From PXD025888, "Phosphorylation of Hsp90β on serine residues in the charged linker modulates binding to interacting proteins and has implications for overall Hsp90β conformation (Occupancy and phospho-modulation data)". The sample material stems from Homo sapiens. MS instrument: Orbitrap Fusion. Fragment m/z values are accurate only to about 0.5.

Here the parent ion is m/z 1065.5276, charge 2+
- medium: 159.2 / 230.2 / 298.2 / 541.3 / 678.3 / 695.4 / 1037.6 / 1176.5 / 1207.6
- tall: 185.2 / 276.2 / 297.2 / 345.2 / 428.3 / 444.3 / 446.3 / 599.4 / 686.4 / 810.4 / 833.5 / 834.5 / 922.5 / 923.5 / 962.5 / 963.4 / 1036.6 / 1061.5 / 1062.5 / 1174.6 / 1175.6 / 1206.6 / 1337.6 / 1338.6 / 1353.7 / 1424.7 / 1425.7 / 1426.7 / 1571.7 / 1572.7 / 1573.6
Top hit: SAATDIFSYLVEFSPSMVR(+10) (confidence 99%)
Modifications: a heavy SILAC label on R19
Monoisotopic mass: 2129.0379 Da
Error: +1.3 ppm
Matched intensity: 71%
Bond coverage: 13 of 18
Organism: Homo sapiens
Order not fixed by the main ion series: S1-A2, T4-D5, P15-V18
Ions assigned: y13 iso1 1572.7; y13 1571.7; y8 962.5; y9 1061.5; y12 1424.7; y12 iso1 1425.7; y10 1174.6; y7 833.5; y6 686.4; y5 599.4; y10 iso1 1175.6; y9 iso1 1062.5; y11 1337.6; y8 iso1 963.4; y11 iso1 1338.6; b5-18 428.3; b5 446.3; y1 185.2; y7 iso1 834.5; b2 159.2; b6-18 541.3; a7 678.3; b3 230.2